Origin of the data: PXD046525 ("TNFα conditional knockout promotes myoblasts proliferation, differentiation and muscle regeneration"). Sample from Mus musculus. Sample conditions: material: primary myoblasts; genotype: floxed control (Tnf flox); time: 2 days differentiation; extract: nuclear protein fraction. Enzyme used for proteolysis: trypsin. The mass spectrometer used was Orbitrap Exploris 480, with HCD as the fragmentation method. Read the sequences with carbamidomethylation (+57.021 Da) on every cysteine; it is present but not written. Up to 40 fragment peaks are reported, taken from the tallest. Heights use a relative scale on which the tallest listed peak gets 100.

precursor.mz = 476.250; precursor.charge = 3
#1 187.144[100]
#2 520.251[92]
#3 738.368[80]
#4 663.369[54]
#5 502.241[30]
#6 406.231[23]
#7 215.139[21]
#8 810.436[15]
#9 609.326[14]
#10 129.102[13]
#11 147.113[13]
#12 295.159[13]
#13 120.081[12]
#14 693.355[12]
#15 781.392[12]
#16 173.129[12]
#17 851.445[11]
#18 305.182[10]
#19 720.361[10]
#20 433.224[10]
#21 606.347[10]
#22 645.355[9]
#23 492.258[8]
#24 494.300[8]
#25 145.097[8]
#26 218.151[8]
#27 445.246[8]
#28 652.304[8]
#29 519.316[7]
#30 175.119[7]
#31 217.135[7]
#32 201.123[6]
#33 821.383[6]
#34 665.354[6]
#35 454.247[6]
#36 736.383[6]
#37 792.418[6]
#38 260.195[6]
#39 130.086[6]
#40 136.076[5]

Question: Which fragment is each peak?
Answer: y1 147.113, y2 218.151, y3 305.182, y4 406.231, y5 519.316, y6 606.347, y7 663.369, y8 810.436, y9 2+ 454.247, b3 433.224, b4 520.251, y1-H2O 129.102, y1-NH3 130.086, y2-NH3 201.123, y6-NH3 2+ 295.159, y7-H2O 645.355, y8-H2O 792.418, y9-H2O 2+ 445.246, b4-H2O 502.241, a4 492.258, IT-CO internal 187.144, IT internal 215.139, immonium F 120.081

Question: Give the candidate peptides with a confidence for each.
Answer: REFSPFGSITSAK
Match confidence: confident

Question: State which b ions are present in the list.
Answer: b3 and b4.

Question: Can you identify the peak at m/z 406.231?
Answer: Assignment for m/z 406.231: y4, i.e. the last 4 residues (TSAK), charge 1+.

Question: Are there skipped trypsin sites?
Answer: 1 missed, following R1.

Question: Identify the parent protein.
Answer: Polyadenylate-binding protein (Pabpc4, Q6PHQ9), residues 312 to 324.